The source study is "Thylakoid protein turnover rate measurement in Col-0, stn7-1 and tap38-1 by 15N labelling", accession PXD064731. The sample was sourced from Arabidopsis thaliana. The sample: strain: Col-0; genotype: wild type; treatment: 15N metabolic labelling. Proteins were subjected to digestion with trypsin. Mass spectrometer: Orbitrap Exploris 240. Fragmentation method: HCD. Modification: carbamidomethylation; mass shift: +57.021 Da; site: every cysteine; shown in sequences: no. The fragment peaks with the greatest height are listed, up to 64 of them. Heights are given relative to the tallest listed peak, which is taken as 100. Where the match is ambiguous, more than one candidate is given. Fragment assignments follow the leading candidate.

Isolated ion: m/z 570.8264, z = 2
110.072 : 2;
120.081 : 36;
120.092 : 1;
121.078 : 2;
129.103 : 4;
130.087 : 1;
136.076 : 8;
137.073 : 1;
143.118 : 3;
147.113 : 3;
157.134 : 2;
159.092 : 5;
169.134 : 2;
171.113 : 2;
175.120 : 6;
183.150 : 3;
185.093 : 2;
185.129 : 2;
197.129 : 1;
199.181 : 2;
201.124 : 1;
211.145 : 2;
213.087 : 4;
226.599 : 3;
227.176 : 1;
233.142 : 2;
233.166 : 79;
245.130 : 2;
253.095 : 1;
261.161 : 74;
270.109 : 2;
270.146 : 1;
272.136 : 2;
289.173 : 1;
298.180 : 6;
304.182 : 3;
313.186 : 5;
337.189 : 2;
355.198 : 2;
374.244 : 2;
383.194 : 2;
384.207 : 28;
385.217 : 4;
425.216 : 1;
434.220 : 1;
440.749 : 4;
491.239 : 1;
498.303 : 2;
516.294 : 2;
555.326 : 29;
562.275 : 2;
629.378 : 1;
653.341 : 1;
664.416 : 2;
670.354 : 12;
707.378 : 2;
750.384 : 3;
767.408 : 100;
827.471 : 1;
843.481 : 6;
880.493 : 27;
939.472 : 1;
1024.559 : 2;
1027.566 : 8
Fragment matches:
y1	175.120
y2	272.136
y3	385.217
y4	498.303
y5	555.326
y6	670.354
y7	767.408
y7^2	384.207
y8	880.493
y8^2	440.749
y9	1027.566
b2	261.161
b3	374.244
y7-NH3	750.384
a2	233.166
int GL-CO	143.118
int GL	171.113
int LP-CO	183.150
int PD-CO	185.093
int LL-CO	199.181
int LP	211.145
int PD	213.087
int LL	227.176
int PDG	270.109
int LPDG	383.194
F immonium	120.081
Call: IFLPDGLLD[Dehydrated]R (probable)
Chemical formula: C54H85N13O14; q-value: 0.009